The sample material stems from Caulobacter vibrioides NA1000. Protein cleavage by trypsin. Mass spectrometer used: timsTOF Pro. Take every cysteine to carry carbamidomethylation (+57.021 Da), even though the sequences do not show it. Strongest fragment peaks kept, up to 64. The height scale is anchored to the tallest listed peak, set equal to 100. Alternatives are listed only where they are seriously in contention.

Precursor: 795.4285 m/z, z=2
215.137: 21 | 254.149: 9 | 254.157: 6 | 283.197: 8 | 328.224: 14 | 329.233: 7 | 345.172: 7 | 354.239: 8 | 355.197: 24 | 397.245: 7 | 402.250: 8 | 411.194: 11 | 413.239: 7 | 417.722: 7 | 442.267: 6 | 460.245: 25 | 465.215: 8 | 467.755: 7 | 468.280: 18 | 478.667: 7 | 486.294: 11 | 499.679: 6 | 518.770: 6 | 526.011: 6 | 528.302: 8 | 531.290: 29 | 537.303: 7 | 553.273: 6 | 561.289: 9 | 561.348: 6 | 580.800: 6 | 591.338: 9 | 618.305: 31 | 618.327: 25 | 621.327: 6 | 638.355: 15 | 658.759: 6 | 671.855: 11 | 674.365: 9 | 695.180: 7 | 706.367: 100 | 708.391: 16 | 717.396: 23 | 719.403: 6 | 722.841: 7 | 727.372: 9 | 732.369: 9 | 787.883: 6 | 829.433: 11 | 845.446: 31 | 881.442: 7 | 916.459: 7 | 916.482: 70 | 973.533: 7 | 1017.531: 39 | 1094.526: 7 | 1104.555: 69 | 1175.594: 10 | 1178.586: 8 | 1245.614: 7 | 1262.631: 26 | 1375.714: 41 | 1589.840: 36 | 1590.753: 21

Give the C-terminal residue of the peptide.
Arginine [R].

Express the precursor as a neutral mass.
The calculation (m/z − 1.00728) × 2 returns 1588.842 Da.

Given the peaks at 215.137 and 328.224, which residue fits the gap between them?
gap=113.087; residue=leucine or isoleucine (L/I); residue mass=113.084

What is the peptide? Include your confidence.
1) TLISASTAQVSAGVER (very strong)

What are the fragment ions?
b(2)+ at 215.14; b(3)+ at 328.22; b(4)-H2O+ at 397.25; y(4)+ at 460.25; b(5)-H2O+ at 468.28; b(5)+ at 486.29; y(5)+ at 531.29; y(6)+ at 618.33; b(7)+ at 674.37; y(7)+ at 717.40; y(8)+ at 845.45; y(9)+ at 916.48; y(10)+ at 1017.53; y(11)+ at 1104.56; y(12)+ at 1175.59; y(13)-NH3+ at 1245.61; y(13)+ at 1262.63; y(14)+ at 1375.71; p+ at 1589.84

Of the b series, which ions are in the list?
b2, b3, b5 and b7.

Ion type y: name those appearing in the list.
y4, y5, y6, y7, y8, y9, y10, y11, y12, y13 and y14.

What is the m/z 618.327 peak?
m/z 618.327 = y(6)+; the last 6 residues (SAGVER), charge 1+.

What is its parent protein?
Methyl-accepting chemotaxis protein (CCNA_01465, A0A0H3C800), residues 421 to 436.